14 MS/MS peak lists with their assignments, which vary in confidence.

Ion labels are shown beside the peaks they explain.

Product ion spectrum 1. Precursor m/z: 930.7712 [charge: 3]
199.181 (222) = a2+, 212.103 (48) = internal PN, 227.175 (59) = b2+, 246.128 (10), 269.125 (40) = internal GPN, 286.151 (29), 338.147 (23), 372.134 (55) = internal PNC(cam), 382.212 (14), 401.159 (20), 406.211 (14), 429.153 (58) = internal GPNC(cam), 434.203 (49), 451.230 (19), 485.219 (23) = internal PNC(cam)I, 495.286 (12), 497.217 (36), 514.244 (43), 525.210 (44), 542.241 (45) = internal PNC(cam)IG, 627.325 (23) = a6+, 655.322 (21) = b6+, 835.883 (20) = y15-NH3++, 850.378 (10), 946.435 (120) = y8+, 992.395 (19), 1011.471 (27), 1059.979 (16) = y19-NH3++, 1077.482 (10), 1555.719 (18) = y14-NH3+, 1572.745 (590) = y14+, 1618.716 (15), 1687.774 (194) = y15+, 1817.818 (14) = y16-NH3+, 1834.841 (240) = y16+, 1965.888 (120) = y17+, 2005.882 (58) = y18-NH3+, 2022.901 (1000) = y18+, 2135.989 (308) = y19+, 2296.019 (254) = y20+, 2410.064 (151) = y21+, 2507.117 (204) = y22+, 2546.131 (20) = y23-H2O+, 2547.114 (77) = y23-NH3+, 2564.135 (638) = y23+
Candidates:
* IIGPNC(cam)IGMFN(deam)GANRLDC(cam)AFQGHAR - 90%

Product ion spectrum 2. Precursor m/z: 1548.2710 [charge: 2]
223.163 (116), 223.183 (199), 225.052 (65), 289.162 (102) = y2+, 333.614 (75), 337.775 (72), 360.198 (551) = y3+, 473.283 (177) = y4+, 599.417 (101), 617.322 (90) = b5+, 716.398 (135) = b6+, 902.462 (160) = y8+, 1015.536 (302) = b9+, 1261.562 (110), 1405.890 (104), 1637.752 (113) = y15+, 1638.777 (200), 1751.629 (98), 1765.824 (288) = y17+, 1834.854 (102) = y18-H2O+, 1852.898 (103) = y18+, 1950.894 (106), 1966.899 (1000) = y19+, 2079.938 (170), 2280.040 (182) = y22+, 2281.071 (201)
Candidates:
* LLDQFVVEAINSGAGTAFNMNSNEVIANR picked at isotope +1 - 90%

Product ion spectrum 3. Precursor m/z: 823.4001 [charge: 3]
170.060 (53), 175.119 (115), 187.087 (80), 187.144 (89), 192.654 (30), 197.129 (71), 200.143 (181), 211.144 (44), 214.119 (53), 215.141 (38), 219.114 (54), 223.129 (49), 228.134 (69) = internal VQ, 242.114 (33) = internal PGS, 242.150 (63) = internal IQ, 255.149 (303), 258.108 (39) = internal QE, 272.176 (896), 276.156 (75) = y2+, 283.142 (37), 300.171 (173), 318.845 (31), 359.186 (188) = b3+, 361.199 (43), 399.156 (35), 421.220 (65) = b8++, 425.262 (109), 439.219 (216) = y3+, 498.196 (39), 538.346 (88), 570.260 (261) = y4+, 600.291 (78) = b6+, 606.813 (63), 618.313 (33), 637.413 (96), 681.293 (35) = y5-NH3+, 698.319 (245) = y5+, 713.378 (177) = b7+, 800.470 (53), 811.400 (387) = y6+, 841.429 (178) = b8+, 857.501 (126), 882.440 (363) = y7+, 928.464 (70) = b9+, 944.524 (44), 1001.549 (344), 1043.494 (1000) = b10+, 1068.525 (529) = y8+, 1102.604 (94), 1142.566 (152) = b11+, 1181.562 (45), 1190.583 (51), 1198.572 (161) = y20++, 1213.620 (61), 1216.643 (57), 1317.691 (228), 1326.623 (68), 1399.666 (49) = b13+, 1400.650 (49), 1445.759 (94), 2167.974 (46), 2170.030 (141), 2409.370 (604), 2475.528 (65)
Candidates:
* AMRPGSIQSDVQEWAIQMYEK picked at isotope +1 - 99%

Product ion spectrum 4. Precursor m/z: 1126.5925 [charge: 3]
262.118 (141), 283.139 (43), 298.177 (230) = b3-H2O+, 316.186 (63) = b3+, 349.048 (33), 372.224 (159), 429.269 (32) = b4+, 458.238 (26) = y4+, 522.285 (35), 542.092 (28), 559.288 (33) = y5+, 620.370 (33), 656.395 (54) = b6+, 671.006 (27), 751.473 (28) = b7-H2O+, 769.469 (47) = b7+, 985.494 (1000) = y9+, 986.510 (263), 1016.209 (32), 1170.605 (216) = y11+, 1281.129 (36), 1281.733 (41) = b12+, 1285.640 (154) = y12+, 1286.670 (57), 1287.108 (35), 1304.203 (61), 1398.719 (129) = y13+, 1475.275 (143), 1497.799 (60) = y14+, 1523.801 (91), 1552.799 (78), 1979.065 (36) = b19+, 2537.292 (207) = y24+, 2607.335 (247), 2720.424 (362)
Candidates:
* TTLLNILAGLDRPSEGEVVLDGKPVTETGPER picked at isotope +1 - 90%

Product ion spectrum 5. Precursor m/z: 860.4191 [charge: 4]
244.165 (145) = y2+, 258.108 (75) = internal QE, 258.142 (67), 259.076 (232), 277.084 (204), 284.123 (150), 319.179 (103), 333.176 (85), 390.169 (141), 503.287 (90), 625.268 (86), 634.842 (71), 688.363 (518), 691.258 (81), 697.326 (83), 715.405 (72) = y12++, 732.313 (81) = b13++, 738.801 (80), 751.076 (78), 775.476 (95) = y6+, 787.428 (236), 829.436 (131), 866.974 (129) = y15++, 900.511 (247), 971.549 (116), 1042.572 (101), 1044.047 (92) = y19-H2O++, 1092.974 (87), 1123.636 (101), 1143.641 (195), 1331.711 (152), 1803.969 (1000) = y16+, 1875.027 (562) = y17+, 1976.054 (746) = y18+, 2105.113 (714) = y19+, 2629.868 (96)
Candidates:
* MN(deam)NNNKTESATQETAATTTGHLEAFLYRVPK - 25%
* MNNNN(deam)KTESATQETAATTTGHLEAFLYRVPK - 20%
* MNNN(deam)NKTESATQETAATTTGHLEAFLYRVPK - 20%
* MNN(deam)NNKTESATQETAATTTGHLEAFLYRVPK - 20%
* none of these - 15%

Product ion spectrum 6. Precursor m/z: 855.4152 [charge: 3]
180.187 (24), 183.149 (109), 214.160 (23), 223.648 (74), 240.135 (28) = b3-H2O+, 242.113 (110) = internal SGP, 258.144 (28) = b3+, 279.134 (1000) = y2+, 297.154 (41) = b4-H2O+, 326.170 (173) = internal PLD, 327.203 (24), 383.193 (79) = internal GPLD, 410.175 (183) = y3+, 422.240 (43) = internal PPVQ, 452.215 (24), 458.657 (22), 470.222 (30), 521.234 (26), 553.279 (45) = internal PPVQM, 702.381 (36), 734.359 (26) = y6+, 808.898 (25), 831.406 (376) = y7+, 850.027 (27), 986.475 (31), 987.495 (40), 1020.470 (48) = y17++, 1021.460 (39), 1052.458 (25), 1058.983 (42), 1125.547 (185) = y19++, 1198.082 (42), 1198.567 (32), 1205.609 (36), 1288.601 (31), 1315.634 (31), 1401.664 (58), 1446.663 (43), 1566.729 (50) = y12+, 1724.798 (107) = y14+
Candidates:
* GISGPLDSISAYC(cam)FKHPPVQMPY - 90%

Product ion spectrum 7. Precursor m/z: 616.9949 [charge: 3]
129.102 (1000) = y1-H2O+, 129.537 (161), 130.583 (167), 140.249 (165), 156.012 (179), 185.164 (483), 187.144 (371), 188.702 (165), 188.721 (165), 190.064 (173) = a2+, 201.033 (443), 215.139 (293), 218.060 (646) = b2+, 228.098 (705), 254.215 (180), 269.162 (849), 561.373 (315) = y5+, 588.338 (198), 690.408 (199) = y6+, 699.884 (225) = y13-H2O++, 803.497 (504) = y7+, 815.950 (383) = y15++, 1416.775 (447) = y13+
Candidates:
* GC(cam)TLEEANAVLEGTKKK picked at isotope +1 - 90%

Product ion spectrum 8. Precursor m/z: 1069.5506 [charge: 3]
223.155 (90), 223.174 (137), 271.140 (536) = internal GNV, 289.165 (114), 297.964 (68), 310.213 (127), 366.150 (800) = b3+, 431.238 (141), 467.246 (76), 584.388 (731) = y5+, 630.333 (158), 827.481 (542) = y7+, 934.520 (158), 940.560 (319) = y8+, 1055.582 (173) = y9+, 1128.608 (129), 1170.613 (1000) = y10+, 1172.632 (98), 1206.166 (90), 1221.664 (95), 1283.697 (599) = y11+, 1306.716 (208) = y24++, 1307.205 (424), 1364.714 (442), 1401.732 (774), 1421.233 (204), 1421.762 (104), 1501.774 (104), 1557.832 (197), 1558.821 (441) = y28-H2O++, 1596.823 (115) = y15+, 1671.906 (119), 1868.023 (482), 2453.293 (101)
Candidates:
* AFM(ox)IDGNVLDRLFTGNAALDDLNEPALKR picked at isotope +1 - 35%
* AFM(ox)IDGNVLDRLFTGN(deam)AALDDLNEPALKR - 30%
* AFM(ox)IDGN(deam)VLDRLFTGNAALDDLNEPALKR - 25%
A deamidated peptide is hard to tell from a heavier isotope of the unmodified one.

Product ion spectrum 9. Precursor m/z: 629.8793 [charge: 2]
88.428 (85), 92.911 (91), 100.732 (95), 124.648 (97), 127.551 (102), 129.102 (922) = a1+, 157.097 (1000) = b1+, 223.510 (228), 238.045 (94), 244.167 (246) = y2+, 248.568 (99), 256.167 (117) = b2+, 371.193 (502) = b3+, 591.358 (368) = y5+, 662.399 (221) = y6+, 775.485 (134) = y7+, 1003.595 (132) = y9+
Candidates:
* (carb)-IVDILAPHLPK - 85%
* none of these - 15%

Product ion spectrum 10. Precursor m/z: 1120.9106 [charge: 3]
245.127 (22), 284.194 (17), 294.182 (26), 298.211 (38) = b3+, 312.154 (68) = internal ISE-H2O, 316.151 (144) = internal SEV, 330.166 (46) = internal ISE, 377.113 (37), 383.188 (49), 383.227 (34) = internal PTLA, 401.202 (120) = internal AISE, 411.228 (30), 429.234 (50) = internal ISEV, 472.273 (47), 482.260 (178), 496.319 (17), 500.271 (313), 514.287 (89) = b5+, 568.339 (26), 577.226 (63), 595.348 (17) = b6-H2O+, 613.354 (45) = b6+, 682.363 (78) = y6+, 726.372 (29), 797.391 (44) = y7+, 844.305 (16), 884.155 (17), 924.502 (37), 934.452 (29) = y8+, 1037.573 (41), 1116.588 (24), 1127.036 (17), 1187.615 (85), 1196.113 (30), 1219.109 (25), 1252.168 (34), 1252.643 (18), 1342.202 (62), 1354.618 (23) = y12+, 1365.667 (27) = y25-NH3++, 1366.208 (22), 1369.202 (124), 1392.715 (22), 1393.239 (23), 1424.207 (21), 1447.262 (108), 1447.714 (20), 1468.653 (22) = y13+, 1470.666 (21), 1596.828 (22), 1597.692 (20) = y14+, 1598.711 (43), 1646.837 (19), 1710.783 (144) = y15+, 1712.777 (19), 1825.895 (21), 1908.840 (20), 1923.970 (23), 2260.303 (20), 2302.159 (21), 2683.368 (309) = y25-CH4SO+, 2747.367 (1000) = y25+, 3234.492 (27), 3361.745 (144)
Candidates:
* LAISEVPTLAIDDVVILENSSVM(ox)HDEAVAHR picked at isotope +1 - 90%

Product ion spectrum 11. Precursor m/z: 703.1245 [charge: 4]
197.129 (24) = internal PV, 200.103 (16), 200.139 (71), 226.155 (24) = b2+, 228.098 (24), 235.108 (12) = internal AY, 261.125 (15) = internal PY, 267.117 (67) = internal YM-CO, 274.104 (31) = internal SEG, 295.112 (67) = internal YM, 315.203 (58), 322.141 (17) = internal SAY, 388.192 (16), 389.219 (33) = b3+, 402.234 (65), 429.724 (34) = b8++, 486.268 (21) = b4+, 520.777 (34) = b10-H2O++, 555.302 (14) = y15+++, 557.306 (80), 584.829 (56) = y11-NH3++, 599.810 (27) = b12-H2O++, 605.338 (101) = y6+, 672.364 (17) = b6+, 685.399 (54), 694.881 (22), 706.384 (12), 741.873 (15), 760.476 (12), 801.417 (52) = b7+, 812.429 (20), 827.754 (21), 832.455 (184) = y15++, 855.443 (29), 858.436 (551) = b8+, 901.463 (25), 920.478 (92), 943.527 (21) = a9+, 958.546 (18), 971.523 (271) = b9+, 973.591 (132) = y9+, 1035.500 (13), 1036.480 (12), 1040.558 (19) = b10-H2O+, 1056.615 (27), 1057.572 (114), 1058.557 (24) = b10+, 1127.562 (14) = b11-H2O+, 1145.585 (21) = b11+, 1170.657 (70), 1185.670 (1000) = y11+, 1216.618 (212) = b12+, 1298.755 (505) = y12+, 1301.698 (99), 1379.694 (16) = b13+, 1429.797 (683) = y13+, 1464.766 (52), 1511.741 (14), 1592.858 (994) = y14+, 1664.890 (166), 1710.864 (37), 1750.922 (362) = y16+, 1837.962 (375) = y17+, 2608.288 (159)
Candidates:
* KPYPVSEGISSAYMIPDRVIGTSGRK picked at isotope +1 - 99%

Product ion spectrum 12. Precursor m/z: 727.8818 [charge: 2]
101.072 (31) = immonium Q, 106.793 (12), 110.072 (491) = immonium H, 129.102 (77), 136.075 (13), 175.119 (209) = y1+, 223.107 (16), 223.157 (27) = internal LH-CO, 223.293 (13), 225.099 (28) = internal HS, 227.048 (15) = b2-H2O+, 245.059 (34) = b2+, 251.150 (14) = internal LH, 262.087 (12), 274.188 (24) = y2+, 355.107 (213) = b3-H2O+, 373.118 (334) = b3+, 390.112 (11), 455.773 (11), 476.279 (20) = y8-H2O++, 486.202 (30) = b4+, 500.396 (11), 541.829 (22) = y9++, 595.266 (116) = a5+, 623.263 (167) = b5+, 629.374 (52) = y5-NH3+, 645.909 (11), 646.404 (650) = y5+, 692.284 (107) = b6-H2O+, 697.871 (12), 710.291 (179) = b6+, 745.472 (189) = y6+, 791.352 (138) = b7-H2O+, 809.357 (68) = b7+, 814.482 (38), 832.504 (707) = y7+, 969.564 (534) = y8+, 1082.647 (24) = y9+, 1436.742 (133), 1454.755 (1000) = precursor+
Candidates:
* C(pyrocam)TQLHSVPFKVR - 75%
* none of these - 25%

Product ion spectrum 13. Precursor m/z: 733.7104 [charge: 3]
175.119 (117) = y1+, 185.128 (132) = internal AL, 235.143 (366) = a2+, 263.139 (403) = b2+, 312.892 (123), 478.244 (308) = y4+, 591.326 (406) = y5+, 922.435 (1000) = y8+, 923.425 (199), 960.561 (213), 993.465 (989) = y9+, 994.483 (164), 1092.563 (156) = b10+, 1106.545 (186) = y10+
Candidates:
* VYINGIDVFALADSEIATMR picked at isotope +1 - 90%

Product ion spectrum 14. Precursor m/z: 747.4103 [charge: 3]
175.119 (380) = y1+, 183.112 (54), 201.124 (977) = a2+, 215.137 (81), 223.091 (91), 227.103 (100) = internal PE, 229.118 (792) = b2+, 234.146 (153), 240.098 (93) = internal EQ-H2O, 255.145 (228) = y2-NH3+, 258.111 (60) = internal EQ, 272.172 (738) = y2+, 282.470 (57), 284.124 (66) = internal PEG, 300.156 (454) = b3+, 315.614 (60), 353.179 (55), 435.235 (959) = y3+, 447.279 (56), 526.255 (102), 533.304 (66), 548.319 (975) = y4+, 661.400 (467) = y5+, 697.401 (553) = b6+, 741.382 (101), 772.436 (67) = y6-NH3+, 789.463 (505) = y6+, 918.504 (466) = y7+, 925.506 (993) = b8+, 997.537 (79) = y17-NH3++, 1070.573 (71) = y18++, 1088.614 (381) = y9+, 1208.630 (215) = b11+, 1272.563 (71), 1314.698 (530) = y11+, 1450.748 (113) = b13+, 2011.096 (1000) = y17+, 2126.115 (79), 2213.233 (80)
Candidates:
* VEALQRIDPEGLEQILYPR picked at isotope +1 - 99%

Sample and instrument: Sample origin: Nitrososphaera viennensis EN76. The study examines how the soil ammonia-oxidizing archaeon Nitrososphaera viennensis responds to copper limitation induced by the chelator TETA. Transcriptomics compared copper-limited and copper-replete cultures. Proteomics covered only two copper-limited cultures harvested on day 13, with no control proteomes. Proteolysis was carried out with trypsin. Run on Q Exactive Plus. Multiply charged fragments may be listed at their singly charged m/z, since the data were charge-deconvoluted.